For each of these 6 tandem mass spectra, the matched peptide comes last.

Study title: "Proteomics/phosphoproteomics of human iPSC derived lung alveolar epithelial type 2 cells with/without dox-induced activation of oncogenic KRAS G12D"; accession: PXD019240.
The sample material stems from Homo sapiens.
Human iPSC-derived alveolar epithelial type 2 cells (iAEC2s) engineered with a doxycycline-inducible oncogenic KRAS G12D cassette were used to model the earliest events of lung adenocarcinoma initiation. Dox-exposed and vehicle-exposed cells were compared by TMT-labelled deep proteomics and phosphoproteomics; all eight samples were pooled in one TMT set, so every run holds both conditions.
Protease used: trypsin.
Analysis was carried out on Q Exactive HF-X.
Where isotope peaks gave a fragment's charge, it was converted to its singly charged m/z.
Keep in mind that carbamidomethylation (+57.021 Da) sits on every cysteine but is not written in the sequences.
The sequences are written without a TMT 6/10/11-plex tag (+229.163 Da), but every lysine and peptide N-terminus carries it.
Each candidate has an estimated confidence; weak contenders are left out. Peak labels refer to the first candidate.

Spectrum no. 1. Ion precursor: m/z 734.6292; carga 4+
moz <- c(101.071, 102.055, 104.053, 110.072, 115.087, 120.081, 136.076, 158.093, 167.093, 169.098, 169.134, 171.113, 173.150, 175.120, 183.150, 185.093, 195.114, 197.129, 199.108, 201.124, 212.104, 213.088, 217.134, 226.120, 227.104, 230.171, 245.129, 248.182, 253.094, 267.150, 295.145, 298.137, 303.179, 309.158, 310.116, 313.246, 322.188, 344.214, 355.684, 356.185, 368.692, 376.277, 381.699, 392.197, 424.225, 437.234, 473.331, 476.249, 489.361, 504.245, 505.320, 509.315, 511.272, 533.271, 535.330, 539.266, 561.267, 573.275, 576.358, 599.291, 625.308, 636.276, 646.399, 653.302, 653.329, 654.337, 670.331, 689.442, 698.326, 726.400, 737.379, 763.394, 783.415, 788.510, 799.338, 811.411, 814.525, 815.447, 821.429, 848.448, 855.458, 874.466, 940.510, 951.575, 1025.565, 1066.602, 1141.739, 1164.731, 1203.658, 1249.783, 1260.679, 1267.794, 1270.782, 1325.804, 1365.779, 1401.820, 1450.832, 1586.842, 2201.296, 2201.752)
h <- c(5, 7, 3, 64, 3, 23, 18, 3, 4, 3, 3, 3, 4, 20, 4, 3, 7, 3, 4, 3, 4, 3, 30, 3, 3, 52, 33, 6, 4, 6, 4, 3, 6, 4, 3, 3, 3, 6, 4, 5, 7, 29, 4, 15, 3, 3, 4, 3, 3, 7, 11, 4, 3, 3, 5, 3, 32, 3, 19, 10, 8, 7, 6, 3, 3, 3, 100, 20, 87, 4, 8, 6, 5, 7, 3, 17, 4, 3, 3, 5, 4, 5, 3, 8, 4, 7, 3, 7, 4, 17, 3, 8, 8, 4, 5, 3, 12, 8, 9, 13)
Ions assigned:
376.277 → y1 +K
505.320 → y2 +E
576.358 → y3 +A
689.442 → y4 +L
788.510 → y5 +V
951.575 → y6 +Y
1066.602 → y7 +D
1203.658 → y8 +H
1260.679 → y9 +G
1586.842 → y12 +PTQ
344.214 → b1 +N
504.245 → b2 +C
561.267 → b3 +G
698.326 → b4 +H
811.411 → b5 +I
476.249 → a2
533.271 → a3
670.331 → a4
783.415 → a5
310.116 → GHD internal
392.197 → PFF internal
539.266 → PFFF internal
636.276 → PTQGHD internal
101.071 → immonium Q
102.055 → immonium E
110.072 → immonium H
120.081 → immonium F
136.076 → immonium Y
230.171 → whole tag
Assignment: NCGHIPFFFPTQGHDYVLAEK
Confidence: 99%
Lower-ranked matches: none in contention

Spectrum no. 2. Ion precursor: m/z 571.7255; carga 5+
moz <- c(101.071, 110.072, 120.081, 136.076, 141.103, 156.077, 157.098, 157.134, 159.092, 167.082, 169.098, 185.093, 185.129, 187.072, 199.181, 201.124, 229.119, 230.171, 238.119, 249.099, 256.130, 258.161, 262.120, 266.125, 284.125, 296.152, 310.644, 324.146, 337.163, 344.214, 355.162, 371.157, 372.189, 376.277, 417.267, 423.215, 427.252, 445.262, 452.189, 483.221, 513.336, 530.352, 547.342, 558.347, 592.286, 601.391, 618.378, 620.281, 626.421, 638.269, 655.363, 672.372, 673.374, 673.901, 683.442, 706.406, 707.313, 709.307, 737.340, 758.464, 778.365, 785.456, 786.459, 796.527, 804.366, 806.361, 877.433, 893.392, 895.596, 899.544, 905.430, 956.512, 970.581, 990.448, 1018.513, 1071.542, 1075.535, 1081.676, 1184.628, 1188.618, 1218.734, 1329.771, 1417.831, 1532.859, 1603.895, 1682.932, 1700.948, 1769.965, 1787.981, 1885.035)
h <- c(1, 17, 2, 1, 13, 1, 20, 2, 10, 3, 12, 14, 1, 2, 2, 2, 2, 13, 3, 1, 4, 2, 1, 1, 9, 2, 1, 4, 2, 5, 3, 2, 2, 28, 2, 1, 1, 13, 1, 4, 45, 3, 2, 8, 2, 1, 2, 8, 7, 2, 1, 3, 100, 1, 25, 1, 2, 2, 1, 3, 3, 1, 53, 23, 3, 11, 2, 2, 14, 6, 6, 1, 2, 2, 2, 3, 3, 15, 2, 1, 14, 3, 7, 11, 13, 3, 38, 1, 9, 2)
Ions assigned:
376.277 → y1 +K
513.336 → y2 +H
626.421 → y3 +L
683.442 → y4 +G
796.527 → y5 +L
895.596 → y6 +V
1081.676 → y7 +W
1218.734 → y8 +H
673.901 → y9(2+) +Q
1417.831 → y10 +A
1532.859 → y11 +D
1603.895 → y12 +A
1700.948 → y13 +P
1787.981 → y14 +S
1885.035 → y15 +P
344.214 → b1 +N
445.262 → b2 +T
558.347 → b3 +L
673.374 → b4 +D
786.459 → b5 +L
899.544 → b6 +I
970.581 → b7 +A
1329.771 → y9-17
1682.932 → y13-18
1769.965 → y14-18
427.252 → b2-18
655.363 → b4-18
417.267 → a2
530.352 → a3
758.464 → a5
141.103 → AP-28 internal
157.098 → PS-28 internal
157.134 → IA-28 internal
167.082 → PS-18 internal
169.098 → AP internal
185.093 → PS internal
185.129 → IA internal
187.072 → AD internal
201.124 → LD-28 internal
229.119 → LD internal
238.119 → APS-18 internal
256.130 → APS internal
266.125 → QH internal
284.125 → PAD internal
296.152 → HW-28 internal
324.146 → HW internal
337.163 → AQH internal
355.162 → PADA internal
371.157 → SPAD internal
423.215 → HWV internal
452.189 → DAQH internal
483.221 → PADAQ internal
620.281 → PADAQH internal
101.071 → immonium Q
110.072 → immonium H
159.092 → immonium W
230.171 → whole tag
Assignment: NTLDLIAPSPADAQHWVLGLHK
Confidence: 99%
Lower-ranked matches: none in contention

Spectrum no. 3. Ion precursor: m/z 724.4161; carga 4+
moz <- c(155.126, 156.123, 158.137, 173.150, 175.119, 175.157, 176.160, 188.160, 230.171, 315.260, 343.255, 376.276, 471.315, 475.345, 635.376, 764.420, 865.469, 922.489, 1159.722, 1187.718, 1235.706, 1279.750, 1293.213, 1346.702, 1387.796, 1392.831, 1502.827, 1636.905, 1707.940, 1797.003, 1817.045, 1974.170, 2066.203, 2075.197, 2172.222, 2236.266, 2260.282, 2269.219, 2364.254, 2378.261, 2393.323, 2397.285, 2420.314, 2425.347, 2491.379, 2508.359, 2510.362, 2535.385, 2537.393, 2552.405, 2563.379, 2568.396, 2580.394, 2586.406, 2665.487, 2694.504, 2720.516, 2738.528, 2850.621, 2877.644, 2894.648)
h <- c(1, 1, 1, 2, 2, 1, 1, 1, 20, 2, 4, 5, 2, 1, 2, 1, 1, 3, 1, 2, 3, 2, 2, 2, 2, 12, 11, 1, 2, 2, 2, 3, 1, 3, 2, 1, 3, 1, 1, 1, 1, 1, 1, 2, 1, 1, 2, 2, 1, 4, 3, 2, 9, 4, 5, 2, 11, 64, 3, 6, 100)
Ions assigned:
376.276 → y1 +K
475.345 → y2 +V
635.376 → y3 +C
764.420 → y4 +E
865.469 → y5 +T
922.489 → y6 +G
1279.750 → y7 +K
1392.831 → y8 +I
1636.905 → y10 +ED
1707.940 → y11 +A
2236.266 → y14 +GNK
2552.405 → y17 +QST
343.255 → b1 +L
471.315 → b2 +Q
1187.718 → b7
1387.796 → b9 +AE
1502.827 → b10 +D
2260.282 → b15
2420.314 → b16 +C
2535.385 → y17-17
315.260 → a1
1159.722 → a7
2894.648 → p
230.171 → whole tag
Assignment: LQSTGNKAEDIKGTECVK
Confidence: 99%
Lower-ranked matches: none in contention

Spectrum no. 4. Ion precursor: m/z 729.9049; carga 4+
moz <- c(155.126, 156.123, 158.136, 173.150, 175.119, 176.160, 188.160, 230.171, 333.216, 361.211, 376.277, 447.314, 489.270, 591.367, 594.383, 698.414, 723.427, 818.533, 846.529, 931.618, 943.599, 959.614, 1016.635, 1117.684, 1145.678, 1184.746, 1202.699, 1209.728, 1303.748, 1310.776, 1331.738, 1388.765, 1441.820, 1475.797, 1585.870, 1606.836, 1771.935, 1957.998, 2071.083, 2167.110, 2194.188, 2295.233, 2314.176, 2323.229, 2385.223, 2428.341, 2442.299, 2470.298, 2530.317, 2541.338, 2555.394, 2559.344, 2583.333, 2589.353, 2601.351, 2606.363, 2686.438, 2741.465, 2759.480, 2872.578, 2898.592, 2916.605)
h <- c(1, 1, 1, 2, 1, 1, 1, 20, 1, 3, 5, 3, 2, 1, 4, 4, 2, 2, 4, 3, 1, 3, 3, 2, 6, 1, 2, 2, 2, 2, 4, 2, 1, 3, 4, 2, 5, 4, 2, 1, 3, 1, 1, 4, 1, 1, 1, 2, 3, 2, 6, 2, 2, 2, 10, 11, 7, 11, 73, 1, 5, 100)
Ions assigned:
376.277 → y1 +K
447.314 → y2 +A
594.383 → y3 +F
723.427 → y4 +E
1209.728 → y6 +KE
1310.776 → y7 +T
1441.820 → y8 +M
1585.870 → y10 +GS
1771.935 → y12 +GE
1957.998 → y14 +GE
2071.083 → y15 +L
2428.341 → y16 +K
361.211 → b1 +M
489.270 → b2 +Q
846.529 → b3 +K
959.614 → b4 +L
1016.635 → b5 +G
1145.678 → b6 +E
1202.699 → b7 +G
1331.738 → b8 +E
1388.765 → b9 +G
1475.797 → b10 +S
1606.836 → b11 +M
2194.188 → b14 +TKE
2323.229 → b15 +E
2470.298 → b16 +F
2541.338 → b17 +A
333.216 → a1
818.533 → a3
931.618 → a4
1117.684 → a6
1303.748 → a8
2295.233 → a15
2442.299 → a16
2916.605 → p
230.171 → whole tag
Assignment: MQKLGEGEGSMTKEEFAK
Confidence: 99%
Lower-ranked matches: none in contention

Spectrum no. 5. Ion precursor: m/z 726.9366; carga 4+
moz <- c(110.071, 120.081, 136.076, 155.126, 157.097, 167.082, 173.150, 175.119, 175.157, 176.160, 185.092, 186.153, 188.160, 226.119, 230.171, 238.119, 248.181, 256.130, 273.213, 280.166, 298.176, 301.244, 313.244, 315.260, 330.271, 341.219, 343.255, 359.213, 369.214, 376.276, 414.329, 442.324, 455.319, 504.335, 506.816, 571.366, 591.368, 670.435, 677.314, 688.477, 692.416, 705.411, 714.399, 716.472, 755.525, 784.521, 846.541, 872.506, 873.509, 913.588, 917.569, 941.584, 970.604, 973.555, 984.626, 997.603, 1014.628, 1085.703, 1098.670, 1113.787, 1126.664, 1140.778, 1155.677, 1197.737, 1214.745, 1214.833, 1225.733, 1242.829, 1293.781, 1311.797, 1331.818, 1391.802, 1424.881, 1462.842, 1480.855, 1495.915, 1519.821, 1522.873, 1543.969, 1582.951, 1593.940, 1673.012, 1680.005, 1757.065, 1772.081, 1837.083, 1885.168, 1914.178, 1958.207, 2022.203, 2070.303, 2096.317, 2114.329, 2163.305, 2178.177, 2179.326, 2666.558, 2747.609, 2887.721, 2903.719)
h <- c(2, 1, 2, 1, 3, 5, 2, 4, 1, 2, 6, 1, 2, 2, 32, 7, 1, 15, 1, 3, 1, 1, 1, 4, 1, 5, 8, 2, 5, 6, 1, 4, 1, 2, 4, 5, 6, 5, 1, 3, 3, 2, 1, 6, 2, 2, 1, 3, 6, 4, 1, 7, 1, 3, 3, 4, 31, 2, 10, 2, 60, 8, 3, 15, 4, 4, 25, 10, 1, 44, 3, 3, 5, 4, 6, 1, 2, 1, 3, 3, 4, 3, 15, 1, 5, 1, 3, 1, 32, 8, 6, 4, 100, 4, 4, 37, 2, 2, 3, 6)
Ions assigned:
175.119 → y1 +R
846.541 → y6
917.569 → y7 +A
1014.628 → y8 +P
1214.745 → y10 +SL
1311.797 → y11 +P
1424.881 → y12 +L
1495.915 → y13 +A
1582.951 → y14 +S
1680.005 → y15 +P
359.213 → b1 +E
716.472 → b2 +K
941.584 → b4 +PQ
506.816 → b5(2+) +A
1126.664 → b6 +N
1225.733 → b7 +V
705.411 → b9(2+) +PS
1480.855 → b10 +A
1593.940 → b11 +L
997.603 → y8-17
1293.781 → y11-18
1391.802 → b9-18
1462.842 → b10-18
688.477 → a2
913.588 → a4
1098.670 → a6
1197.737 → a7
226.119 → PAG internal
238.119 → PSA-18 internal
256.130 → PSA internal
280.166 → LPS-18 internal
298.176 → LPS internal
369.214 → PSAL internal
230.171 → whole tag
Assignment: EKPQANVPSALPSLPAGSGLKR
Confidence: 99%
Lower-ranked matches: none in contention

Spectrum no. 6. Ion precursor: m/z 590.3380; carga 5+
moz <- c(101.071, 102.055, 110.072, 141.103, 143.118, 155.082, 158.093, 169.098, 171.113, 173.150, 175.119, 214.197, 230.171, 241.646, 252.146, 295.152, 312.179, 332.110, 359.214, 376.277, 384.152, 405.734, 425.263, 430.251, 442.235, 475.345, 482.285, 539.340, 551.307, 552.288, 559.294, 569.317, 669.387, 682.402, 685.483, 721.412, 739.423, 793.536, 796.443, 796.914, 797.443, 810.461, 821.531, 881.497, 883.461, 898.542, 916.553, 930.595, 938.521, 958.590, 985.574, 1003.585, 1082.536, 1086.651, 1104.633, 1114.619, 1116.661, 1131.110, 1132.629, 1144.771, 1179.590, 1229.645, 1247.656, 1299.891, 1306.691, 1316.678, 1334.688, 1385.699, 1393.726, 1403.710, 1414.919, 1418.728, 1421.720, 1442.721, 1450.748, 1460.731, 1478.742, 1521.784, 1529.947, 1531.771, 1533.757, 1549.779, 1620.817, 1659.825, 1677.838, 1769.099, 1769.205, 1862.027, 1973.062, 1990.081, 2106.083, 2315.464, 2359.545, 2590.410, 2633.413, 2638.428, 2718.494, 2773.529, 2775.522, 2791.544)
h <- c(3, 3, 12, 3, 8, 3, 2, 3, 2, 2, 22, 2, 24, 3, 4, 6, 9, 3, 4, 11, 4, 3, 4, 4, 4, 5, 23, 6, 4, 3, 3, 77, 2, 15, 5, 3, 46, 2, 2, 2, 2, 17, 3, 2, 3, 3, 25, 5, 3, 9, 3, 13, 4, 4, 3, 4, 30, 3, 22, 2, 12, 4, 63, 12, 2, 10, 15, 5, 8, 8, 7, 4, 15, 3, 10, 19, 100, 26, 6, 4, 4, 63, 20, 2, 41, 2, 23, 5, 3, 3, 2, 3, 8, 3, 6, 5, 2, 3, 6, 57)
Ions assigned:
376.277 → y1 +K
475.345 → y2 +V
685.483 → y4 +PL
1299.891 → y7 +KTR
1414.919 → y8 +D
1529.947 → y9 +D
1862.027 → y12 +CGD
1990.081 → y13 +Q
821.531 → b3 +YKA
958.590 → b4 +H
1086.651 → b5 +Q
1418.728 → b8 +CGD
1533.757 → b9 +D
1973.062 → y13-17
1229.645 → b6-17
793.536 → a3
930.595 → a4
101.071 → immonium Q
110.072 → immonium H
230.171 → whole tag
Assignment: YKAHQCGDDDKTRPLVK
Confidence: 90%
Lower-ranked matches: none in contention